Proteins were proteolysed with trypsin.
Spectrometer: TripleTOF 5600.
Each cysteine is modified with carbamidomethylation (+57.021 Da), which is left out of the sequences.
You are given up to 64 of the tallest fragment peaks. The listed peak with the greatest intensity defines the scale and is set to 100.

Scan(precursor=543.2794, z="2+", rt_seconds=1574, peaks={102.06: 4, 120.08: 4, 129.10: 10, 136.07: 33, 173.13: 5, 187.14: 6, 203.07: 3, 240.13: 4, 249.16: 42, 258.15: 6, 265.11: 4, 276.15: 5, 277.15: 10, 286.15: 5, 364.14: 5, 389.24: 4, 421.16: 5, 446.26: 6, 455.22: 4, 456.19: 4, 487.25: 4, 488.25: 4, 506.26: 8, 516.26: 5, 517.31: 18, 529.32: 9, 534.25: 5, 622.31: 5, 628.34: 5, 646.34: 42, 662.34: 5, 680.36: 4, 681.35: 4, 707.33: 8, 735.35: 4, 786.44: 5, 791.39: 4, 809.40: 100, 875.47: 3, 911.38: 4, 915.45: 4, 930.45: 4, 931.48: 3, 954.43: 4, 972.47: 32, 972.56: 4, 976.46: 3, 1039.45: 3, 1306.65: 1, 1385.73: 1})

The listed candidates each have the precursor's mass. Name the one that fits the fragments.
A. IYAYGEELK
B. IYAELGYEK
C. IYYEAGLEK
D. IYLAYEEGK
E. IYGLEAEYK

IYYEAGLEK (C). Compare the matched b and y ions: 4 for A, 4 for B, 8 for C, 3 for D and 3 for E.

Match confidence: secure, 99%
Peak labels: 102.06 [imm E], 129.10 [y1-H2O], 136.07 [imm Y], 249.16 [a2], 276.15 [y2], 277.15 [b2], 389.24 [y3], 446.26 [y4], 517.31 [y5], 628.34 [y6-H2O], 646.34 [y6], 791.39 [y7-H2O], 809.40 [y7], 972.47 [y8]